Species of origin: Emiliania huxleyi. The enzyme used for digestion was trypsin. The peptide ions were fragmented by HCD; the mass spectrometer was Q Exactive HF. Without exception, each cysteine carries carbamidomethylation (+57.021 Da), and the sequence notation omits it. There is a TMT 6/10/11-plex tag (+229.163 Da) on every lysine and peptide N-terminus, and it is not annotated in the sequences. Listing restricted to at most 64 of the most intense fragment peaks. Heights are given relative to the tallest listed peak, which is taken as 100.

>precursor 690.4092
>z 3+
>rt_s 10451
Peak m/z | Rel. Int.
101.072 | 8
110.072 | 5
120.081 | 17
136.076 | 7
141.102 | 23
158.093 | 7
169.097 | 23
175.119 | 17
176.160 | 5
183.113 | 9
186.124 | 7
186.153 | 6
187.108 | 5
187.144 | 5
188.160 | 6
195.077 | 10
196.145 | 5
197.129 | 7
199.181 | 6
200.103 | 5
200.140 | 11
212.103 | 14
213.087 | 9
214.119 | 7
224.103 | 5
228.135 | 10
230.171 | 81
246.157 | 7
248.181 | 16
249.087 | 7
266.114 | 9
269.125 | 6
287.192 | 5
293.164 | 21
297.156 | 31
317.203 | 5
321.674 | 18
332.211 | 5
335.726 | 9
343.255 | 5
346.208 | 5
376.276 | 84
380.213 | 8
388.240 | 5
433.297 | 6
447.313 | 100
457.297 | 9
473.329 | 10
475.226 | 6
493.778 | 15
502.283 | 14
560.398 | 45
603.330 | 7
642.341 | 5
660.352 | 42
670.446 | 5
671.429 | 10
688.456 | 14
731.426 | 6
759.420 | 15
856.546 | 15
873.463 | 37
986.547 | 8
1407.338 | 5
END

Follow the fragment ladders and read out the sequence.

Neutral precursor mass: 2068.206 Da, from m/z 690.4092 at charge 3+.

Take water plus a proton (19.018) as the start and read the y series from the C-terminus:
y1 376.276: +357.258 = K(+229.16)
y2 447.313: +71.037 = A
y3 560.398: +113.085 = L/I
y4 688.456: +128.058 = Q
y6 856.546: +168.090 = possibly A + P (order not shown)
Intact peptide (MH+) less the final y ion: 1212.67 = an unresolved gap

The b ions, taken from the N-terminus, build up from a proton (1.007):
b1 287.192: +286.185 = G with the terminal +229.16
b2 388.240: +101.048 = T
b3 502.283: +114.043 = N
b4 603.330: +101.047 = T
b5 660.352: +57.022 = G
b6 759.420: +99.068 = V
b7 873.463: +114.043 = N
b8 986.547: +113.084 = L/I

The complement of y 856.546 lies 227.13 from b 986.547: possibly A + R, or L/I + N, or Q + V (order not shown)

What the steps support is GTNTGVNL{227.13}{168.090}QLAK; they leave the rest open. Any L could be I.

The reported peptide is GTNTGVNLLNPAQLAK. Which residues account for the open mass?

227.13: LN, 227.127 by calculation
168.090: PA, 168.090 by calculation
Calculated mass 2068.205 Da; observed 2068.206 Da.

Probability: 0.99
Assigned peaks:
- imm. Q, 101.072
- PA-CO internal, 141.102
- PA internal, 169.097
- VN-CO internal, 186.124
- AQ internal, 200.103
- NL-CO internal, 200.140
- NP internal, 212.103
- VN internal, 214.119
- NL internal, 228.135
- intact tag, 230.171
- b(1), 287.192
- PAQ internal, 297.156
- y(1), 376.276
- b(2), 388.240
- y(2), 447.313
- b(3), 502.283
- y(3), 560.398
- b(4), 603.330
- b(5)-H2O, 642.341
- b(5), 660.352
- y(4)-H2O, 670.446
- y(4)-NH3, 671.429
- y(4), 688.456
- a(6), 731.426
- b(6), 759.420
- y(6), 856.546
- b(7), 873.463
- b(8), 986.547